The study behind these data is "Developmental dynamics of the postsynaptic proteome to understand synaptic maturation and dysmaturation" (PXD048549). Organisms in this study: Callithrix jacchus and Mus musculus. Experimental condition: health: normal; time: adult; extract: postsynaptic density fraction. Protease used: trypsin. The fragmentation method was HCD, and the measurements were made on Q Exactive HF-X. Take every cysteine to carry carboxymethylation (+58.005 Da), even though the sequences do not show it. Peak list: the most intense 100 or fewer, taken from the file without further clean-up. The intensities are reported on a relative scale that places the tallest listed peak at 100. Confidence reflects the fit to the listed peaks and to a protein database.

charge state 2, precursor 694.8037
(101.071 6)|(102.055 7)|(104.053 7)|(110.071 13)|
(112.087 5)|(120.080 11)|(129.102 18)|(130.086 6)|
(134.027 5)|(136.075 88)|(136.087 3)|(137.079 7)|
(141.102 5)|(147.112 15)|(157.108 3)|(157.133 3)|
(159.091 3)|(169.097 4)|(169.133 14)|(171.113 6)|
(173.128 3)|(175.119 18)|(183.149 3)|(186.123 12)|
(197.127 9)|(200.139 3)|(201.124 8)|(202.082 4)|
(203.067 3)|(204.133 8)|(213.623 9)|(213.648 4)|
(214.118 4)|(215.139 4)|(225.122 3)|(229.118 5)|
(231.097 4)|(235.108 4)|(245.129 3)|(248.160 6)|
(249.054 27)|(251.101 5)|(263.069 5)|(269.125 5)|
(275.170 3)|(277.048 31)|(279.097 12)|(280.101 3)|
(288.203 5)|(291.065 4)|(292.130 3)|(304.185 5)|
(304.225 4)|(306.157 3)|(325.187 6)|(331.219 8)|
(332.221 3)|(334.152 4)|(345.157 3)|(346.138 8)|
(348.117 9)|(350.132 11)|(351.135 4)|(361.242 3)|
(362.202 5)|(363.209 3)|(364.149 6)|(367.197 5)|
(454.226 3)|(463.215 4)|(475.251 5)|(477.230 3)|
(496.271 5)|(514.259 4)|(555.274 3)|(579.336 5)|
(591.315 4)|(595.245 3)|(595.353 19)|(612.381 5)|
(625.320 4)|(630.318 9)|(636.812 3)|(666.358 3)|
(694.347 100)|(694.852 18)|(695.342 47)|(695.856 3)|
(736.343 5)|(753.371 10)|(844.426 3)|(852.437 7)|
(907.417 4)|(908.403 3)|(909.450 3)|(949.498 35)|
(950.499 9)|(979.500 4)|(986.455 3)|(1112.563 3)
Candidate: DCYPVQETFTK
How sure: 99%
Chemical formula: C61H89N13O22S
Monoisotopic mass: 1387.5966 Da
Precursor mass error: -2.7 ppm
Intensity explained: 36%
Bonds covered: 8 of 10
Measured neutral mass: 1387.593 Da
Fragment matches:
136.075 → imm(Y)
949.498 → y8
277.048 → b2
249.054 → a2
129.102 → y1-H2O
147.112 → y1
120.080 → imm(F)
753.371 → y6
950.499 → y8 isotope
137.079 → imm(Y) isotope
102.055 → imm(E)
852.437 → y7
130.086 → y1-NH3
325.187 → internal-PVQ
248.160 → y2
101.071 → imm(Q)
496.271 → y4
475.251 → y8 2+
736.343 → y6-NH3
625.320 → y5
1112.563 → y9
454.226 → internal-PVQE
555.274 → internal-PVQET